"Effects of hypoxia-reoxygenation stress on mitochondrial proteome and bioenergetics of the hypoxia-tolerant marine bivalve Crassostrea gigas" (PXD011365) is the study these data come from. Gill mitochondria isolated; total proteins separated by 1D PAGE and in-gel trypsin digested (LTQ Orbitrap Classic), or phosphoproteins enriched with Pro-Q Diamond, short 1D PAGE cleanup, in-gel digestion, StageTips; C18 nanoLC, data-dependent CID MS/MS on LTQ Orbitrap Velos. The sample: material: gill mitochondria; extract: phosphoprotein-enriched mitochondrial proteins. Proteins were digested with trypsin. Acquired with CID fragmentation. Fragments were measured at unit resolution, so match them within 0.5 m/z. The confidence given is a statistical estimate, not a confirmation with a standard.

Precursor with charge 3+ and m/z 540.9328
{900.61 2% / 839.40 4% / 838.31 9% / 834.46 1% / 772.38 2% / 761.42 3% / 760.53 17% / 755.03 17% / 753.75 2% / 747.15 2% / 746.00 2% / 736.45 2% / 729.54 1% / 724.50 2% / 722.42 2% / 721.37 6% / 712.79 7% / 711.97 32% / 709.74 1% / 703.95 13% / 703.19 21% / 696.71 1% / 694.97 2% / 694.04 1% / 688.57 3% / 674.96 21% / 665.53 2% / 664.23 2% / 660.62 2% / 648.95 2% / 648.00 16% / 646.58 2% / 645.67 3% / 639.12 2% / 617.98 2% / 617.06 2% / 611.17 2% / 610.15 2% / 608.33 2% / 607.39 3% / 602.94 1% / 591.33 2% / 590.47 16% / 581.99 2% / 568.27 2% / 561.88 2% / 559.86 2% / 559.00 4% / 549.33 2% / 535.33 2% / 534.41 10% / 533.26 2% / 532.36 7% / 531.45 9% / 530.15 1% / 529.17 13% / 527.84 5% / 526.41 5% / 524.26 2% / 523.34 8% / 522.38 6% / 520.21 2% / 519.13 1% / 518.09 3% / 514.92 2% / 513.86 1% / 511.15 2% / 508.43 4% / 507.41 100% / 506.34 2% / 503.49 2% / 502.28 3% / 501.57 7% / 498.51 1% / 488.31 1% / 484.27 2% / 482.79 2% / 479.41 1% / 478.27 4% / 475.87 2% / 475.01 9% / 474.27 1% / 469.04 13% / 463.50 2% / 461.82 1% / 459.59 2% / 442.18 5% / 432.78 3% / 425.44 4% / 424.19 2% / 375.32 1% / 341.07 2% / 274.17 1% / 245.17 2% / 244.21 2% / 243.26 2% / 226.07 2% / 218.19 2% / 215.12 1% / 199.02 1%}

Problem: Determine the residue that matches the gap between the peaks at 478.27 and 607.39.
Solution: Gap: 129.12 | Match: glutamate (E) | Residue mass: 129.04

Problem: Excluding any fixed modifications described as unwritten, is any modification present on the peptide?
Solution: No, none to report.

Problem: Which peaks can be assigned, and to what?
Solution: {"218.19": "y2 +AK", "478.27": "y4 +FI", "607.39": "y5 +E", "721.37": "y6 +N", "482.79": "y8^2+ +DK", "590.47": "y10^2+ +SQ", "648.00": "y11^2+ +D", "711.97": "y12^2+ +Q", "475.01": "y12^3+", "760.53": "y13^2+ +P", "442.18": "b4", "529.17": "b5 +S", "772.38": "b7 +QD", "469.04": "y12-H2O^3+", "511.15": "b5-H2O", "507.41": "y13^3+ or b9^2+", "479.41": "y4 isotope", "530.15": "b5 isotope", "722.42": "y6 isotope"}

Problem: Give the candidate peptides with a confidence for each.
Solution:
  TPQDSQDKNEFIAK, probability 0.99

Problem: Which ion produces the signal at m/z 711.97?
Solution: m/z 711.97 represents y12^2+, namely the last 12 residues (QDSQDKNEFIAK), charge 2+.

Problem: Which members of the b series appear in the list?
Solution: b4, b5 and b7.

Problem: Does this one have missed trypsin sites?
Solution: The missed-cleavage count is 1, with no cut after K8.

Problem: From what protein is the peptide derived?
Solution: Plancitoxin-1 (A0A8W8LCQ8), residues 47 to 60; the same sequence is also encoded elsewhere (other genes: 1).